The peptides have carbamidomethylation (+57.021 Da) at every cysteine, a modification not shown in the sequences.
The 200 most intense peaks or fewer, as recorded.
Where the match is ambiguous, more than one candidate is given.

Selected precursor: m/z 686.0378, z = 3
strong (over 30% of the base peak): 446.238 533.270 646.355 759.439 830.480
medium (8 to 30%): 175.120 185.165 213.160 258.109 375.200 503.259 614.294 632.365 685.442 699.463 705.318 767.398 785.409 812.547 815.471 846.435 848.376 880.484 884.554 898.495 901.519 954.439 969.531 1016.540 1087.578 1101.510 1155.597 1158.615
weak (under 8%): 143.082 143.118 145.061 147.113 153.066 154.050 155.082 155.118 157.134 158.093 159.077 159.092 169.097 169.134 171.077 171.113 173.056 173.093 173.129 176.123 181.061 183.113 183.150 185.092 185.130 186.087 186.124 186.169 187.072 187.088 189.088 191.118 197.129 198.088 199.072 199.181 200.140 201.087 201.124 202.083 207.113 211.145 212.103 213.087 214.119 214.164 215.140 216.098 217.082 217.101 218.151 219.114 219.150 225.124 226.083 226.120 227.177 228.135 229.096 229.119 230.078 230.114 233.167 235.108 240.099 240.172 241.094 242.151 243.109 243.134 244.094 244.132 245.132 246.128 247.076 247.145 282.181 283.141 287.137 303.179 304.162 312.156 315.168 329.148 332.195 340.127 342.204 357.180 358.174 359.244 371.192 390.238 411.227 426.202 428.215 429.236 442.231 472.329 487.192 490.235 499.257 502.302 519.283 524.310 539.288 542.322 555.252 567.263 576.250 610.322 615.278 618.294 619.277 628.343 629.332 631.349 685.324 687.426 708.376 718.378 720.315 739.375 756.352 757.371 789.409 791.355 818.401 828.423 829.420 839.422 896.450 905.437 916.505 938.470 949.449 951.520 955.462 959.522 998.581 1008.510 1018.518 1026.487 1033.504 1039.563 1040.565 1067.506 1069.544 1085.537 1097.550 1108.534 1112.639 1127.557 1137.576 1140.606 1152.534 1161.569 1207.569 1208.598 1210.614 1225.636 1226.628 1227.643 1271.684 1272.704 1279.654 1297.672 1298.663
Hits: {"VLESLN[Deamidated]GALAADAALLSAAER": 0.95}
Modified residues: deamidation on N6 | Chemical formula: C88H150N24O32 | Calculated mass: 2055.0848 Da | Error: +3.3 ppm | Bonds covered: 17 of 20 | Observed mass: 2055.092 Da
Interpreted peaks: 143.08 is AA internal | 145.06 is N[Deamidated]G-CO internal | 157.13 is AL-CO internal | 158.09 is y1-NH3 | 159.08 is SA internal | 173.06 is N[Deamidated]G internal | 173.09 is AE-CO internal | 173.13 is SL-CO internal | 175.12 is y1 | 176.12 is y1+i | 183.11 is SL-H2O internal | 185.13 is AL internal | 185.17 is a2 | 186.17 is a2+i | 187.07 is AD internal | 189.09 is ES-CO internal | 199.07 is ES-H2O internal | 199.18 is LL-CO internal | 201.09 is AE internal | 201.12 is SL internal | 212.10 is SAA-H2O internal | 213.16 is b2 | 214.16 is b2+i | 215.14 is LE-CO internal | 217.08 is ES internal | 225.12 is LE-H2O internal | 227.18 is LL internal | 229.12 is LN[Deamidated] internal | 230.11 is SAA internal | 242.15 is GAL internal | 243.13 is LE internal | 244.09 is N[Deamidated]GA internal | 258.11 is AAD internal | 287.14 is y2-NH3 | 304.16 is y2 | 315.17 is y6-NH3²⁺ | 329.15 is AADA internal | 342.20 is b3 | 357.18 is LN[Deamidated]GA internal | 358.17 is y3-NH3 | 371.19 is LAAD internal | 375.20 is y3 | 411.23 is b4-H2O | 429.24 is b4 | 446.24 is y4 | 524.31 is b5-H2O | 533.27 is y5 | 542.32 is b5 | 628.34 is y6-H2O | 629.33 is y6-NH3 | 646.36 is y6 | 759.44 is y7 | 767.40 is b8-H2O | 785.41 is b8 | 830.48 is y8 | 880.48 is b9-H2O | 898.50 is b9 | 901.52 is y9 | 951.52 is b10-H2O | 969.53 is b10 | 1016.54 is y10 | 1087.58 is y11 | 1137.58 is b12-H2O | 1140.61 is y12-H2O | 1155.60 is b12 | 1158.62 is y12 | 1279.65 is b14-H2O | 1297.67 is b14

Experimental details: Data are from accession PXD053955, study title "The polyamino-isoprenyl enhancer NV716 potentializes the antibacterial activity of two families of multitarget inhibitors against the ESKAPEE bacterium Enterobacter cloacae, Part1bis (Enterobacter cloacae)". Sample species: Enterobacter cloacae. Conditions of this sample: strain: ATCC 23355; material: cell lysate; extract: streptavidin enrichment of click-labelled proteins. Digestion of the proteins employed trypsin. Which instrument? Q Exactive Plus. Charge deconvolution was applied to those fragments whose charge was readable.